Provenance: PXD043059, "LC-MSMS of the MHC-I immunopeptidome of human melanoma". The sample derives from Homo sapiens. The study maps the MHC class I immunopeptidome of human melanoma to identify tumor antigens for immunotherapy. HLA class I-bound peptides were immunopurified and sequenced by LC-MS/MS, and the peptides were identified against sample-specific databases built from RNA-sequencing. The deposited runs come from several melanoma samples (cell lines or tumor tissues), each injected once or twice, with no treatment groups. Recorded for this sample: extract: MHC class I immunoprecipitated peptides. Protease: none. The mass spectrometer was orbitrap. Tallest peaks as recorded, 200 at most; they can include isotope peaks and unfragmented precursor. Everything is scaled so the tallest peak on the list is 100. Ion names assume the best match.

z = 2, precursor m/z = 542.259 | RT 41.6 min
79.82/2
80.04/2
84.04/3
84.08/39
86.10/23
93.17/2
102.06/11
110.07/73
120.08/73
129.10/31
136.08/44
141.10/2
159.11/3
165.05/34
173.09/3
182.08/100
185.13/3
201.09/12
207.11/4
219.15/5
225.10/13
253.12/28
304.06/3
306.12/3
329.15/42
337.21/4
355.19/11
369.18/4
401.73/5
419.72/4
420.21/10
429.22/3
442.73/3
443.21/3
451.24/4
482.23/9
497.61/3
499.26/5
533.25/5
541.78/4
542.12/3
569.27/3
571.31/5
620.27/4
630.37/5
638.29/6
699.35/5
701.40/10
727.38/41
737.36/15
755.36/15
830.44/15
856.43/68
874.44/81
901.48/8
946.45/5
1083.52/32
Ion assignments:
E-18 immonium 84.04
K-17 immonium 84.08
E immonium 102.06
H immonium 110.07
F immonium 120.08
Y immonium 136.08
y1 182.08
b2 225.10
y2 329.15
b7-18^2 369.18
b4 482.23
b5 569.27
b6-18 638.29
a7 727.38
b7-18 737.36
b7 755.36
y8 946.45
Suggested sequence: HSEKSSVFY, probability 0.99
PTMs: none
Elemental formula: C49H70N12O16
Theoretical neutral mass: 1082.5033 Da
Intensity explained: 52%
Bond coverage: 6 of 8
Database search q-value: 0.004
Source protein: Centrosome-associated protein ALMS1 (ALMS1, Q8TCU4)
Location: 957-965
Taxon: Homo sapiens
Observed mass: 1082.503 Da
Order not fixed by the main ion series: E3-K4, S6-V7